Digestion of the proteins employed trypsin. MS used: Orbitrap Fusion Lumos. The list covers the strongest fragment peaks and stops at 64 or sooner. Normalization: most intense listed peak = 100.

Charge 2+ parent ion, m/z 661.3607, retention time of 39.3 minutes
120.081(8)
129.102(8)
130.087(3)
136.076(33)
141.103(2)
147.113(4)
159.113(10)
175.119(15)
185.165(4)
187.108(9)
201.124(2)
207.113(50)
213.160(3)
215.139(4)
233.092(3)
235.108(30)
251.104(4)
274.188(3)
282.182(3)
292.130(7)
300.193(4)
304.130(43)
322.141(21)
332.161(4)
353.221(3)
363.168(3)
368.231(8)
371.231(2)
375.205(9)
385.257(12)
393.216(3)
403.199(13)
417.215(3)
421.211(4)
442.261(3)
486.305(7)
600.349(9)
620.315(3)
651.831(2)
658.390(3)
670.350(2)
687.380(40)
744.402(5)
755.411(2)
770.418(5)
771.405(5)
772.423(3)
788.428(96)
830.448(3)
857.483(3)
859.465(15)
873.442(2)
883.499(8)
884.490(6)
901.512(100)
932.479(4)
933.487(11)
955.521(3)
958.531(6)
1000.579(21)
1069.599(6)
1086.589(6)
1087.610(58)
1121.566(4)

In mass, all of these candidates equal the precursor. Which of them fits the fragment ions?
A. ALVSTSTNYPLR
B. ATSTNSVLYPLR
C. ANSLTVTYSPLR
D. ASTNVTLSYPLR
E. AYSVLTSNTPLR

E

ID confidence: 0.99
Fragment ions: y8 at 901.512, y7 at 788.428, y10 at 1087.610, a2 at 207.113, b3-H2O at 304.130, y6 at 687.380, Y immonium at 136.076, b2 at 235.108, b3 at 322.141, y9 at 1000.579, y1 at 175.119, b4-H2O at 403.199, y3 at 385.257, int. SV-CO at 159.113, y5 at 600.349, int. SV at 187.108, y8-H2O at 883.499, y3-NH3 at 368.231, y4 at 486.305, y8-NH3 at 884.490, y10-H2O at 1069.599, y7-H2O at 770.418, y7-NH3 at 771.405, int. LT at 215.139, int. SVL at 300.193, b4 at 421.211, int. VL-CO at 185.165, int. YS at 251.104, int. YS-H2O at 233.092, a4 at 393.216, int. SVL-H2O at 282.182, int. VL at 213.160, y6-NH3 at 670.350